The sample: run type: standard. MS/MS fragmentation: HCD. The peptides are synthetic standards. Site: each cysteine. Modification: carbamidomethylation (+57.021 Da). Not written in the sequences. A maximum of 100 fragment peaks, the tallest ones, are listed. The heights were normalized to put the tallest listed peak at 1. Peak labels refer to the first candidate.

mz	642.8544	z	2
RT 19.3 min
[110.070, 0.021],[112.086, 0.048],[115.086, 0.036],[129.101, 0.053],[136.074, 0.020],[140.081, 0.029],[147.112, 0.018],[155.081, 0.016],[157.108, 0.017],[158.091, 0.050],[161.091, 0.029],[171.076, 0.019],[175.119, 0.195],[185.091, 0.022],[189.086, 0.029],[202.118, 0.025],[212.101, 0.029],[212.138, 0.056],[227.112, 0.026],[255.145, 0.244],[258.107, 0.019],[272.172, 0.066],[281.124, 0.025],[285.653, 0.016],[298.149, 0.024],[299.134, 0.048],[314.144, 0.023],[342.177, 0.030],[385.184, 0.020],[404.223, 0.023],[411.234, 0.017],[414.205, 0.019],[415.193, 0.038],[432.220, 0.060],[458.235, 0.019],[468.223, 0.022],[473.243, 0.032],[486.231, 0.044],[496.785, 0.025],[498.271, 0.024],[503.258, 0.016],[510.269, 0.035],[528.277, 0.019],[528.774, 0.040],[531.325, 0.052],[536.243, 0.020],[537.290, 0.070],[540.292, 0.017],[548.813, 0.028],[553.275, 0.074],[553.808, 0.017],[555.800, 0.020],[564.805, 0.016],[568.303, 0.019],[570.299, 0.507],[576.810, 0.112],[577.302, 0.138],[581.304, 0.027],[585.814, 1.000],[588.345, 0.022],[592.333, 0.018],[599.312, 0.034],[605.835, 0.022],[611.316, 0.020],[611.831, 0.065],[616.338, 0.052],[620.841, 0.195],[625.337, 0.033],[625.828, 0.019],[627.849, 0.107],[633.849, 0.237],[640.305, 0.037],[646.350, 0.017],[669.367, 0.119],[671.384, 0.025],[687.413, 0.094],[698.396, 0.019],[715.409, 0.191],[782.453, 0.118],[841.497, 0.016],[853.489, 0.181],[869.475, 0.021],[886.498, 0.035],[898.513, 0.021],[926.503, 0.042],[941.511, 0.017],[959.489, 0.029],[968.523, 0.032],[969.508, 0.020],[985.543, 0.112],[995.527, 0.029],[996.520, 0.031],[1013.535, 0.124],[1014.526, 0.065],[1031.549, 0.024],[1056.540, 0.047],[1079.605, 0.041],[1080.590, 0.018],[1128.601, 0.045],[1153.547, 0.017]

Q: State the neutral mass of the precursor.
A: From (m/z − 1.00728) × 2 we get 1283.694 Da.

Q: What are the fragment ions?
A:
| m/z | ion |
|---|---|
| 175.119 | y1 +R |
| 272.172 | y2 +P |
| 473.243 | y5 +GGS |
| 570.299 | y6 +P |
| 285.653 | y6++ |
| 669.367 | y7 +V |
| 782.453 | y8 +L |
| 853.489 | y9 +A |
| 548.813 | y11++ +SR |
| 592.333 | y12++ +S |
| 189.086 | b2 +TS |
| 432.220 | b4 +SR |
| 503.258 | b5 +A |
| 616.338 | b6 +L |
| 715.409 | b7 +V |
| 869.475 | b9 +PG |
| 926.503 | b10 +G |
| 1013.535 | b11 +S |
| 555.800 | b12++ +P |
| 157.108 | y1-H2O |
| 158.091 | y1-NH3 |
| 255.145 | y2-NH3 |
| 342.177 | y3-NH3 |
| 553.275 | y6-NH3 |
| 496.785 | y10-NH3++ |
| 171.076 | b2-H2O |
| 258.107 | b3-H2O |
| 414.205 | b4-H2O |
| 415.193 | b4-NH3 |
| 486.231 | b5-NH3 |
| 599.312 | b6-NH3 |
| 995.527 | b11-H2O |
| 498.271 | b11-H2O++ |
| 161.091 | a2 |
| 404.223 | a4 |
| 588.345 | a6 |
| 687.413 | a7 |
| 898.513 | a10 |
| 985.543 | a11 |
| 633.849 | precursor-H2O++ |
| 155.081 | int(PG) |
| 185.091 | int(SP) |
| 212.101 | int(PGG) |
| 299.134 | int(PGGS) |
| 112.086 | imm R-NH3 |

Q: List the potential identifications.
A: TSSRALVPGGSPR
ID confidence: confident

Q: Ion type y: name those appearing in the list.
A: y1, y2, y5, y6, y7, y8, y9, y11 and y12.

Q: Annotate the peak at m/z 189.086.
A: Assignment for m/z 189.086: b2, i.e. the first 2 residues (TS), charge 1+.

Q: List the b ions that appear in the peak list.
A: b2, b4, b5, b6, b7, b9, b10, b11 and b12.

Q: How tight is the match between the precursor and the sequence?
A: Since the calculated m/z is 642.8546, the error works out to -0.3 ppm.